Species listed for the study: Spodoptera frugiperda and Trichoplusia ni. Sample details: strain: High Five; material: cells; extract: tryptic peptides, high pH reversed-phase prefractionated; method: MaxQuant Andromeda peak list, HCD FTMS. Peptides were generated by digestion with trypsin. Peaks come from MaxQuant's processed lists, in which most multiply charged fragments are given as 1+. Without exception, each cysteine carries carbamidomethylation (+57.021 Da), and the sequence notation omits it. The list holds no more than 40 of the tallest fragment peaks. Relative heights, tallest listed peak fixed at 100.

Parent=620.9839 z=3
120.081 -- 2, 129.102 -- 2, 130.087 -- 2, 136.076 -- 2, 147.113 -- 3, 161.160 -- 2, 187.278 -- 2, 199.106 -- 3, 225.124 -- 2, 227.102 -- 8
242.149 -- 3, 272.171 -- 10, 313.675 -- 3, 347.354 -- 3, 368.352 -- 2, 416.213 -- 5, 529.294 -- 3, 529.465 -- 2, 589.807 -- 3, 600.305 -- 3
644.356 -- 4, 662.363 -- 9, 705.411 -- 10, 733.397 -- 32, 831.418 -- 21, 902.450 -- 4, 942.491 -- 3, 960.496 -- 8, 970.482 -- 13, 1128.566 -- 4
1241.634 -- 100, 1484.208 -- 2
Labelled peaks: y1 +K 147.113; y6 831.418; y6^2+ 416.213; y7 +A 902.450; y9 +PE 1128.566; y10^2+ +A 600.305; b6 662.363; b7 +A 733.397; y1-H2O 129.102; y1-NH3 130.087; b6-H2O 644.356; a7 705.411; Imm-F 120.081; Imm-Y 136.076
Leading candidate: RLGFSTAPEAPYTHWK
ID confidence: fairly confident, 90%
Lower-ranked matches: none
Modifications: none
Elemental formula: C87H125N23O23
Precursor mass error: -1.1 ppm
Share of listed intensity explained: 37%
Cleavages seen: 5 of 15
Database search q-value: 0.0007
Precursor neutral mass: 1859.930 Da
Order not fixed by the main ion series: R1-T6, P8-E9, P11-W15